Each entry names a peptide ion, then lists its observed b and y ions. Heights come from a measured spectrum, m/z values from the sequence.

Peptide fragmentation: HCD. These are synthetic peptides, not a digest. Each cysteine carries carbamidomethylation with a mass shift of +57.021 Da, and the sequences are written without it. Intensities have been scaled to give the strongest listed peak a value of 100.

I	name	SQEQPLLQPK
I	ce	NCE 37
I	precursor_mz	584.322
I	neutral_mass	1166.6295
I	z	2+
mass/charge	intensity	annotation
147.113	9.0	y1
216.098	100.0	b2
244.166	63.0	y2
345.140	31.0	b3
348.226	8.0	y6²⁺
372.224	13.0	y3
473.199	2.0	b4
485.308	15.0	y4
598.392	8.0	y5
695.445	71.0	y6
823.504	3.0	y7
952.546	10.0	y8

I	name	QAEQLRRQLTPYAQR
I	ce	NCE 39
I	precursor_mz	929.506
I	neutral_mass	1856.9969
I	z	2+
mass/charge	intensity	annotation
175.119	100.0	y1
200.103	42.7	b2
303.178	16.0	y2
329.146	33.3	b3
374.215	14.7	y3
441.749	6.7	b7²⁺
457.204	8.0	b4
488.764	4.0	y8²⁺
505.778	6.7	b8²⁺
537.278	4.0	y4
566.815	4.0	y9²⁺
570.288	4.0	b5
612.844	6.7	b10²⁺
634.331	68.0	y5
644.865	10.7	y10²⁺
726.389	17.3	b6
735.378	21.3	y6
742.902	5.3	b12²⁺
765.437	25.3	y12²⁺
778.421	13.3	b13²⁺
829.958	13.3	y13²⁺
842.450	44.0	b14²⁺
848.462	33.3	y7
882.490	12.0	b7
976.521	44.0	y8
1132.622	8.0	y9

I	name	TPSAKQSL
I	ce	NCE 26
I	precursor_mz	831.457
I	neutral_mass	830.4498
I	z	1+
mass/charge	intensity	annotation
199.108	6.0	b2
286.140	4.0	b3
347.193	5.0	y3
357.177	26.0	b4
475.287	35.0	y4
485.272	100.0	b5
546.325	20.0	y5
613.330	97.0	b6
633.357	24.0	y6
700.362	55.0	b7
730.409	9.0	y7

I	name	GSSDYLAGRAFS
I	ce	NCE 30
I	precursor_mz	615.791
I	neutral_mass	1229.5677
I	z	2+
mass/charge	intensity	annotation
106.050	5.0	y1
145.061	10.0	b2
253.118	7.0	y2
347.120	12.0	b4
361.203	2.0	y7²⁺
454.217	3.0	b9²⁺
480.257	3.0	y4
510.183	11.0	b5
537.278	46.0	y5
608.315	100.0	y6
623.267	6.0	b6
721.399	63.0	y7
884.462	27.0	y8
907.427	6.0	b9
978.464	13.0	b10
999.489	12.0	y9
1086.521	6.0	y10

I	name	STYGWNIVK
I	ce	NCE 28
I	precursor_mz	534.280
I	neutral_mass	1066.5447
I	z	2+
mass/charge	intensity	annotation
147.113	16.0	y1
189.087	38.0	b2
246.181	9.0	y2
359.265	4.0	y3
409.172	2.0	b4
440.240	25.0	y7²⁺
473.308	13.0	y4
490.764	3.0	y8²⁺
659.388	20.0	y5
716.409	87.0	y6
822.378	2.0	b7
879.472	100.0	y7
980.520	2.0	y8

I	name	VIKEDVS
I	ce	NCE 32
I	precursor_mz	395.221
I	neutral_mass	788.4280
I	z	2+
mass/charge	intensity	annotation
106.050	100.0	y1
205.118	5.0	y2
213.160	17.0	b2
293.166	14.0	b5²⁺
341.255	4.0	b3
449.188	3.0	y4
470.297	8.0	b4
577.283	80.0	y5
585.324	69.0	b5
684.393	5.0	b6
690.367	24.0	y6

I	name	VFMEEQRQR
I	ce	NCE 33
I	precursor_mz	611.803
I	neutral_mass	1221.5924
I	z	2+
mass/charge	intensity	annotation
175.119	79.0	y1
247.144	100.0	b2
294.172	73.7	y4²⁺
303.178	29.0	y2
358.694	50.0	y5²⁺
378.185	10.5	b3
423.215	13.2	y6²⁺
488.735	39.5	y7²⁺
562.269	68.4	y8²⁺
587.337	18.4	y4
716.380	7.9	y5
845.422	13.2	y6
920.429	23.7	b7
976.463	23.7	y7
1048.488	23.7	b8

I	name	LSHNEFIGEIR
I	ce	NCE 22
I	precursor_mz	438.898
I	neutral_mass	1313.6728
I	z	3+
mass/charge	intensity	annotation
175.119	1.0	y1
237.637	3.0	y4²⁺
288.203	12.0	y2
291.138	2.0	b5²⁺
294.179	7.0	y5²⁺
364.672	11.0	b6²⁺
417.246	5.0	y3
421.214	2.0	b7²⁺
474.267	100.0	y4
581.268	8.0	b5
587.351	22.0	y5
601.302	5.0	y10²⁺
728.336	43.0	b6
734.420	1.0	y6
841.420	2.0	b7

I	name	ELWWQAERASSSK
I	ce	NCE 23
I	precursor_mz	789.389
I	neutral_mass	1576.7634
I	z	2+
mass/charge	intensity	annotation
147.113	21.0	y1
234.145	27.0	y2
243.134	10.0	b2
321.177	18.0	y3
408.209	15.0	y4
429.213	39.0	b3
479.246	9.0	y5
575.286	48.0	y10²⁺
615.293	8.0	b4
635.347	16.0	y6
668.326	100.0	y11²⁺
724.868	32.0	y12²⁺
743.351	10.0	b5
764.390	15.0	y7
835.427	43.0	y8
943.431	9.0	b7
963.485	40.0	y9
1099.532	11.0	b8
1149.565	48.0	y10
1257.601	11.0	b10
1344.633	15.0	b11
1431.665	9.0	b12

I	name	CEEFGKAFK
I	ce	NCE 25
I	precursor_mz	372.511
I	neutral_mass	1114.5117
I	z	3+
mass/charge	intensity	annotation
147.113	54.0	y1
247.160	4.8	y4²⁺
275.671	49.2	y5²⁺
290.081	28.6	b2
294.181	25.4	y2
349.205	100.0	y6²⁺
365.218	79.3	y3
411.676	4.8	b7²⁺
413.727	30.2	y7²⁺
419.123	28.6	b3
478.248	34.9	y8²⁺
485.210	6.3	b8²⁺
493.313	4.8	y4
550.335	46.0	y5
697.403	31.7	y6
822.345	6.3	b7

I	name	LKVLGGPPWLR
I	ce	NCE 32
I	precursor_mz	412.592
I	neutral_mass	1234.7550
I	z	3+
mass/charge	intensity	annotation
175.119	13.0	y1
242.186	3.0	b2
286.171	5.0	y4²⁺
288.203	6.0	y2
334.698	9.0	y5²⁺
341.255	2.0	b3
474.282	18.0	y3
568.382	25.0	b6
571.335	100.0	y4
668.388	3.0	y5
782.431	7.0	y7
895.515	2.0	y8

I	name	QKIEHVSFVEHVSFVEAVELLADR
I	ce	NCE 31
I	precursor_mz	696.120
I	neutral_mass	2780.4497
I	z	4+
mass/charge	intensity	annotation
175.119	27.0	y1
237.637	6.0	y4²⁺
290.146	14.0	y2
294.179	3.0	y5²⁺
361.183	65.0	y3
408.235	3.0	y7²⁺
474.267	90.0	y4
507.600	4.0	b13³⁺
587.351	73.0	y5
632.660	23.0	b16³⁺
636.346	4.0	b5
656.339	12.0	b17³⁺
667.846	5.0	b11²⁺
716.394	100.0	y6
760.896	7.0	b13²⁺
815.462	23.0	y7
834.431	19.0	b14²⁺
883.965	20.0	b15²⁺
886.499	18.0	y8
948.486	43.0	b16²⁺
984.005	51.0	b17²⁺
1015.542	11.0	y9
1033.539	14.0	b18²⁺
1098.060	11.0	b19²⁺